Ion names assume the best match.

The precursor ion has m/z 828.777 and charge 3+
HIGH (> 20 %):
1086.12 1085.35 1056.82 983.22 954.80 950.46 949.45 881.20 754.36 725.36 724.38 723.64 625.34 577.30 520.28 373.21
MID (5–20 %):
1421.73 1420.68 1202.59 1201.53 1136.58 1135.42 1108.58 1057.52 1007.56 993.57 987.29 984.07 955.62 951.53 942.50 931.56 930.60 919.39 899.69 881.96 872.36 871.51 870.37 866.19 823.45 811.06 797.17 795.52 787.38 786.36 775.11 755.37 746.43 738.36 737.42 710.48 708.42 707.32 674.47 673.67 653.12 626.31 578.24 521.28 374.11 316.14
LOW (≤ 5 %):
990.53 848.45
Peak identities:
373.21  y(3) +PTR
520.28  y(4) +F
577.30  y(5) +G
724.38  y(6) +F
823.45  y(7) +V
993.57  y(9) +GL
1108.58  y(10) +D
866.19  y(17) 2+
930.60  y(18) 2+ +E
987.29  y(19) 2+ +I
1085.35  y(21) 2+ +PV
316.14  b(3) +SEV
625.34  b(6) +PVI
754.36  b(7) +E
746.43  b(15) 2+
775.11  b(16) 2+ +G
881.20  b(18) 2+ +LV
954.80  b(19) 2+ +F
983.22  b(20) 2+ +G
1056.82  b(21) 2+ +F
707.32  y(6)-NH3
374.11  y(3) M+1
521.28  y(4) M+1
578.24  y(5) M+1
626.31  b(6) M+1
725.36  y(6) M+1
755.37  b(7) M+1
Best candidate: SEVPVIEPAQLAAADGLVFGFPTR - 99%
Chemical formula: C114H178N28O34
Matched intensity: 65%
Protein's organism: Ceratopteris richardii
Measured neutral mass: 2483.309 Da
Stretches of unproven order: S1-V3, P4-V5, P8-A14, P22-R24

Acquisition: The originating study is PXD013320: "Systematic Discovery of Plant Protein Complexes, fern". The specimen is from Ceratopteris richardii. Experimental condition: run type: fraction series; material: frond extract; extract: native extract, size exclusion chromatography. The peptides result from digestion with trypsin. Mass spectrometer: Orbitrap Fusion. Expect fragment mass errors of up to 0.5 m/z.